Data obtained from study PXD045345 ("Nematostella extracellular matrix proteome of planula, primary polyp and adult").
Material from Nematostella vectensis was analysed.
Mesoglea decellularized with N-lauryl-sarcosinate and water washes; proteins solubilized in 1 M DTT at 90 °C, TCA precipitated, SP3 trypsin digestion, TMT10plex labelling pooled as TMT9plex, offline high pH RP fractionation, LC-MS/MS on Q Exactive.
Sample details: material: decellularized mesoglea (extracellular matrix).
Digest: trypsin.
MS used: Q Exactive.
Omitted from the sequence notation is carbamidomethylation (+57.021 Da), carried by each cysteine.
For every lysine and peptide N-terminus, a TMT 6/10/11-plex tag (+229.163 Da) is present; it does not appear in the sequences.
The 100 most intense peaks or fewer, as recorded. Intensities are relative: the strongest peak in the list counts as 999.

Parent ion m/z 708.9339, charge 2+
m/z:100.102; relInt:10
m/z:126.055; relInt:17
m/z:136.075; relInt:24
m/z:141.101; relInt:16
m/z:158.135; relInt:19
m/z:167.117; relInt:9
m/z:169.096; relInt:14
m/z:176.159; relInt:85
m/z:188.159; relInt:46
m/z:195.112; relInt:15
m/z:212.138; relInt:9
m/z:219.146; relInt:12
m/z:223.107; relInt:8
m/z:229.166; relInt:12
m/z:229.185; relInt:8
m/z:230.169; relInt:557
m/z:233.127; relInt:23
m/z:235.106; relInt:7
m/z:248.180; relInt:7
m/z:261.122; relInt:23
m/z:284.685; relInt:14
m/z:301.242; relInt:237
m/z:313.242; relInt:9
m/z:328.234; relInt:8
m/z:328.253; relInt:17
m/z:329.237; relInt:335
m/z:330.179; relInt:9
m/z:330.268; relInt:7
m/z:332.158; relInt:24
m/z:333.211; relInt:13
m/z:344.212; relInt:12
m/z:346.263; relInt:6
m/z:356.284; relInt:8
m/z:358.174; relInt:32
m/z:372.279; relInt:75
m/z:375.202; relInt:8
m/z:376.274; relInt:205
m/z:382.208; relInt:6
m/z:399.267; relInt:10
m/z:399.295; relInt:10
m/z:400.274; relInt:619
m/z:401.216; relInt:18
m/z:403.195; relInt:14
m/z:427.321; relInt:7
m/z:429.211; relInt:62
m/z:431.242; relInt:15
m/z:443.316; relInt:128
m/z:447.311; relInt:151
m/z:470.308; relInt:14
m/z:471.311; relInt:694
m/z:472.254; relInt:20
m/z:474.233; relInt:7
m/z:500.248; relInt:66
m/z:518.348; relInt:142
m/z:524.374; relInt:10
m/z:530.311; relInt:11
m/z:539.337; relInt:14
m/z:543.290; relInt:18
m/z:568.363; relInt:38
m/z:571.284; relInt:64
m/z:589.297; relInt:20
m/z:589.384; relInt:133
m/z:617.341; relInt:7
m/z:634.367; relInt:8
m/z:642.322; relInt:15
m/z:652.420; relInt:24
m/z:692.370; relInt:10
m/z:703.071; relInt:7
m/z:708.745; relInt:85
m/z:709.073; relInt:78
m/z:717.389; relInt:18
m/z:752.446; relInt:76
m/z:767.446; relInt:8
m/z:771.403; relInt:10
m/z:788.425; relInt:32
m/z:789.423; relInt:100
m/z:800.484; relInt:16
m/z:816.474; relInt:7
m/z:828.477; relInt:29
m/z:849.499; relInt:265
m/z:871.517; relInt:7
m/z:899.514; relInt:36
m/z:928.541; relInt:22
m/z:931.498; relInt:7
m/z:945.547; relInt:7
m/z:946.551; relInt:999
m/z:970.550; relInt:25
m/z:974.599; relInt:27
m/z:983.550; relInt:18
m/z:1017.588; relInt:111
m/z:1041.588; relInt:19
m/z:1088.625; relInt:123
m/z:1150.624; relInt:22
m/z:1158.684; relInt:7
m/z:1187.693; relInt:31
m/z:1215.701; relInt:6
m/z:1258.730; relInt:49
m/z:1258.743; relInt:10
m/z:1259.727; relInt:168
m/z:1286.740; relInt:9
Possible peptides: {"VAAPPYAAAK": 0.99}
Modified residues: only the fixed ones
Cleavages seen: 9 of 9
Protein match: 60S ribosomal protein L7a (NEMVEDRAFT_v1g236492, A7RN14)
Residues: 12-21
Species: Nematostella vectensis
Precursor neutral mass: 1415.853 Da
Residues the ladder does not order: none
Annotated peaks:
  946.551 y7
  471.311 b3
  400.274 b2
  230.169 whole tag
  329.237 b1
  849.499 y6
  301.242 a1
  376.274 y1
  447.311 y2
  518.348 y3
  589.384 y4
  443.316 a3
  1088.625 y9
  1017.588 y8
  752.446 y5
  372.279 a2
  500.248 int(PPYAA)
  571.284 int(PPYAAA)
  429.211 int(APPY)
  568.363 b4
  899.514 b7
  358.174 int(PPY)
  828.477 b6
  970.550 b8
  136.075 immonium Y
  332.158 int(PYA)
  261.122 int(PY)
  233.127 int(PY-CO)
  1041.588 b9
  141.101 int(AP-CO)
  800.484 a6
  195.112 int(PP)
  169.096 int(AP)
  403.195 int(PYAA)
  167.117 int(PP-CO)
  474.233 int(PYAAA)
  235.106 int(YA)
  871.517 a7